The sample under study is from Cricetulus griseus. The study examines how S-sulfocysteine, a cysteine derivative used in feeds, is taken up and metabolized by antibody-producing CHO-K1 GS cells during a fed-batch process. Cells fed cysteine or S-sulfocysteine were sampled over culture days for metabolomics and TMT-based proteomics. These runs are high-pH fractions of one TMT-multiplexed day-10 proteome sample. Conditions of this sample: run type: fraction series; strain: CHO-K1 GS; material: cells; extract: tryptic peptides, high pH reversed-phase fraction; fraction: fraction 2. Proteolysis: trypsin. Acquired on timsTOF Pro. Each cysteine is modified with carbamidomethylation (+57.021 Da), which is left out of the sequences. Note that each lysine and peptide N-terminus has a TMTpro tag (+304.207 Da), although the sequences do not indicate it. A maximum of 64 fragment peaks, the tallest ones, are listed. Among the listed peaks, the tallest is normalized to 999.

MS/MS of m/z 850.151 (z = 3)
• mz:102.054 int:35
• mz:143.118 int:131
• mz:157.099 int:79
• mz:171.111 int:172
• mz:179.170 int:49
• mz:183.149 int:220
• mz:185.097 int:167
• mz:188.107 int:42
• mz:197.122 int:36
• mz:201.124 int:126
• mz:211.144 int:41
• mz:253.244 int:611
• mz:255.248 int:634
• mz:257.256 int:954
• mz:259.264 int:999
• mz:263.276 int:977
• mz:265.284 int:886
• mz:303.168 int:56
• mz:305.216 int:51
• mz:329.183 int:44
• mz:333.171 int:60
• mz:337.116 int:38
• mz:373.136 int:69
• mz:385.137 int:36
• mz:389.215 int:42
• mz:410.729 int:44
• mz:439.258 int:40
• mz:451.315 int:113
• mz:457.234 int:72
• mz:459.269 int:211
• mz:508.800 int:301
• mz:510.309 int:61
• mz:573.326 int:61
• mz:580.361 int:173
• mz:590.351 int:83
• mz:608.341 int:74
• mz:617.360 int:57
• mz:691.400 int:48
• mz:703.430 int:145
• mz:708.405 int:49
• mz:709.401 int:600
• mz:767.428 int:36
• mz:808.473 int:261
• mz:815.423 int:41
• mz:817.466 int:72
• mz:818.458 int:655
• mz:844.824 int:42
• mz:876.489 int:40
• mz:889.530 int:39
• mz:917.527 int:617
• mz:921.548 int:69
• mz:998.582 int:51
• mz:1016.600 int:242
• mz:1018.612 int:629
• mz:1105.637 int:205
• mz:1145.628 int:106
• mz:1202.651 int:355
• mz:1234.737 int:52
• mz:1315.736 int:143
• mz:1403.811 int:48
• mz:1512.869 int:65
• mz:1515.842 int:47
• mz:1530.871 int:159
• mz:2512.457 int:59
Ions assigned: {"102.05": "imm. E", "305.22": "whole tag", "329.18": "int. LQS", "439.26": "int. PLVE", "451.32": "y1", "580.36": "y2", "590.35": "b3", "608.34": "y8-H2O^2", "617.36": "y8^2", "691.40": "y3-H2O", "703.43": "b4", "709.40": "y3", "808.47": "y4", "818.46": "b5", "889.53": "a6", "917.53": "b6", "921.55": "y5", "998.58": "b7-H2O", "1016.60": "b7", "1018.61": "y6", "1105.64": "y7", "1145.63": "b8", "1202.65": "b9", "1315.74": "b10", "1403.81": "y10", "1515.84": "y11-NH3"}
Proposed sequence: DGLLDVVEGLQSPLVEEK (0.99)
Modified residues: only the fixed ones; Calculated mass: 2547.4293 Da; Bond coverage: 15 of 17; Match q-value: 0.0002; Precursor neutral mass: 2547.431 Da; Order taken from the database: D1-L3